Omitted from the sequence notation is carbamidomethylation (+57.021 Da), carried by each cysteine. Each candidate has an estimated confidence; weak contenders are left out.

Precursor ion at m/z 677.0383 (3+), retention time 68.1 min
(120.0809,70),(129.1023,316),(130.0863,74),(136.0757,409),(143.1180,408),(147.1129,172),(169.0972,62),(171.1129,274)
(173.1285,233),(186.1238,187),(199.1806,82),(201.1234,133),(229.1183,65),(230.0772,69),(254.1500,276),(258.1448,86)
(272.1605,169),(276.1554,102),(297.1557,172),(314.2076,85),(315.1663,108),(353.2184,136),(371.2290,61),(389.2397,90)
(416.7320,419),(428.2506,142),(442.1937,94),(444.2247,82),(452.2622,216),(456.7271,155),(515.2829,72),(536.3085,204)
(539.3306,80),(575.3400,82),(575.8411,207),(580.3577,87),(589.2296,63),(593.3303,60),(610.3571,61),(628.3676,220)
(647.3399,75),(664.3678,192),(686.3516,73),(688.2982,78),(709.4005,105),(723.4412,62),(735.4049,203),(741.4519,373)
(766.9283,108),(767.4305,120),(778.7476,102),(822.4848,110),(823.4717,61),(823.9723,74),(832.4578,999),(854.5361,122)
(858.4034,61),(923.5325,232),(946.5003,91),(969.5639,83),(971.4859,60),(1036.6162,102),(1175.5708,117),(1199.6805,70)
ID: GKEISLLIDNNPAQFLEK, probability 99%
Mods: none
Elemental formula: C91H149N23O29
Matched intensity: 58%
Species: Sulfurospirillum multivorans
Observed mass: 2028.093 Da
Order taken from the database: G1-K2
Annotated peaks: y7 at 832.4578, y7^2 at 416.7320, b7 at 741.4519, y1-H2O at 129.1023, internal-IS-CO at 173.1285, b6 at 628.3676, y4 at 536.3085, y6 at 735.4049, y5 at 664.3678, b2 at 186.1238, b3-H2O at 297.1557, y1 at 147.1129, b4 at 428.2506, internal-IS at 201.1234, b8 at 854.5361, y10 at 1175.5708, b3 at 315.1663, y2 at 276.1554, y8 at 946.5003, y3 at 389.2397, b5^2 at 258.1448, internal-ISL at 314.2076, b9 at 969.5639, internal-PAQF at 444.2247, y5-NH3 at 647.3399, y1-NH3 at 130.0863, internal-PAQFLE at 686.3516, b5 at 515.2829, F immonium at 120.0809, internal-DN at 230.0772, internal-ID at 229.1183, b7-H2O at 723.4412, b2-NH3 at 169.0972, b7^2 at 371.2290, b6-H2O at 610.3571

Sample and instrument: The study covers Sulfurospirillum multivorans and Sulfurospirillum cavolei NBRC 109482. Cells lysed by bead mill; crude extract run briefly into SDS gel, band excised, reduced, alkylated, trypsin digested, ZipTip desalted; nano-LC C18 90 min gradient, Orbitrap Fusion DDA with HCD. Conditions of this sample: material: cells; extract: crude extract, short SDS gel cleanup. Digestion enzyme: trypsin. Which instrument and fragmentation? Orbitrap Fusion and HCD.